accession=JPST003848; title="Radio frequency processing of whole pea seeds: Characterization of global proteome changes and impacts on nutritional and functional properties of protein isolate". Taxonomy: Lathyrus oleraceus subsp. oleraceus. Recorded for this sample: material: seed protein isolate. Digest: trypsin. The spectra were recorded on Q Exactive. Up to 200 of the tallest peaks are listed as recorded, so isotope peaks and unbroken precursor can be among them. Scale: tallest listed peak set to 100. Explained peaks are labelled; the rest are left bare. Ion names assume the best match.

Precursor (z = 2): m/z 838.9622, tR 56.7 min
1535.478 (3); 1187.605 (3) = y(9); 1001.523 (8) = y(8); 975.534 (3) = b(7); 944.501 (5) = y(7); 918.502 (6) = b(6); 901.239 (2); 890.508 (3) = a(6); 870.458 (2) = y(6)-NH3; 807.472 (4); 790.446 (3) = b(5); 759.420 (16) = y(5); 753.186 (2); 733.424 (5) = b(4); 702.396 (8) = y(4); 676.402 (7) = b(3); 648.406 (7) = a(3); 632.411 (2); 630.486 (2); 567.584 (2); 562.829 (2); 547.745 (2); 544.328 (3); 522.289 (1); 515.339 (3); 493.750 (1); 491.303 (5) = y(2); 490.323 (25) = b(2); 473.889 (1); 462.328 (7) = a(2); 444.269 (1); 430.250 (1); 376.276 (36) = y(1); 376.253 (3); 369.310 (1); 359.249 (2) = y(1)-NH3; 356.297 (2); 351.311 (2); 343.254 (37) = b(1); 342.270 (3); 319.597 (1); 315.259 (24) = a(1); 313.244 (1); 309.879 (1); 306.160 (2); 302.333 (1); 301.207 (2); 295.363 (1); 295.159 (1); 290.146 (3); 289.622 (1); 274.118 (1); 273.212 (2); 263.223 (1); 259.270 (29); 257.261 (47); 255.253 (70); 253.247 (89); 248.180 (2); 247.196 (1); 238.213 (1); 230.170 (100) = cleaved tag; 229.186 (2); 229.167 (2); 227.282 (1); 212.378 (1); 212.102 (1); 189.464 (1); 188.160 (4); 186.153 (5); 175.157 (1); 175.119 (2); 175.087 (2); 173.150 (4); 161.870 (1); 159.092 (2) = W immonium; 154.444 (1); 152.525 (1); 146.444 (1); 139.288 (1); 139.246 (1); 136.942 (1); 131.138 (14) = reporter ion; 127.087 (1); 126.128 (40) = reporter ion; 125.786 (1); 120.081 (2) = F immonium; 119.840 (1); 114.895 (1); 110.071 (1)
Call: [+229.1629]-IFWGGQGPNDK[+229.1629]
Estimated confidence: 99%
Chemical formula: C72[13C]8H119N17[15N]2O20
Calculated mass: 1675.9088 Da
Precursor error: +0.6 ppm
Matched intensity: 52%
Backbone bonds with an ion: 9 of 10
Neutral mass: 1675.910 Da